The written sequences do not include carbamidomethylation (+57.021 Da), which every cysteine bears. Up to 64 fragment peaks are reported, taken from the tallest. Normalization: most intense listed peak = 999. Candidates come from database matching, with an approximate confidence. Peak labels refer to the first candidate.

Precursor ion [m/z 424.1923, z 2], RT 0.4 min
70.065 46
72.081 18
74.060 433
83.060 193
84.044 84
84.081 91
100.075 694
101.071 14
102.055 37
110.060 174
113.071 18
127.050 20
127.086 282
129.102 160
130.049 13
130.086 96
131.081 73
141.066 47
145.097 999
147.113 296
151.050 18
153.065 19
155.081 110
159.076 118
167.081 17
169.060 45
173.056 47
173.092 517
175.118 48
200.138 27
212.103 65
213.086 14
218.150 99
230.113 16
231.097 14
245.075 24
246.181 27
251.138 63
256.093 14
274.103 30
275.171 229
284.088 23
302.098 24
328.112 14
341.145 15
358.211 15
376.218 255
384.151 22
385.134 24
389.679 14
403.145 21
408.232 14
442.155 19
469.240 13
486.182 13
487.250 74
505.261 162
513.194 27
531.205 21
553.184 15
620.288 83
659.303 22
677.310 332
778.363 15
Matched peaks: 147.113 [y1 +K], 275.171 [y2 +Q], 213.086 [b2 +(-17.03)-QT], 328.112 [b3 +D], 486.182 [b5 +TG], 129.102 [y1-H2O], 130.086 [y1-NH3], 84.044 [a1], 74.060 [immonium T], 84.081 [immonium K-NH3], 101.071 [immonium Q]
Candidate peptides: {"(-17.03)-QTDTGSQK": 0.90}
Mods: cyclisation to pyroglutamate on the N-terminus
Intensity explained: 22%
Bonds covered: 5 of 7
Protein match: Centriole, cilia and spindle-associated protein (CCSAP, Q6IQ19)
Position in protein: 193-200
Observed mass: 846.370 Da
Stretches of unproven order: Q1-T2, T4-G5

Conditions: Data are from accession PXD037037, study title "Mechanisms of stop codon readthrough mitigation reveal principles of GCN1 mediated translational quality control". The study's record names Caenorhabditis elegans and Homo sapiens. Cleavage enzyme: trypsin. Fragmentation by HCD; spectra measured on Q Exactive HF.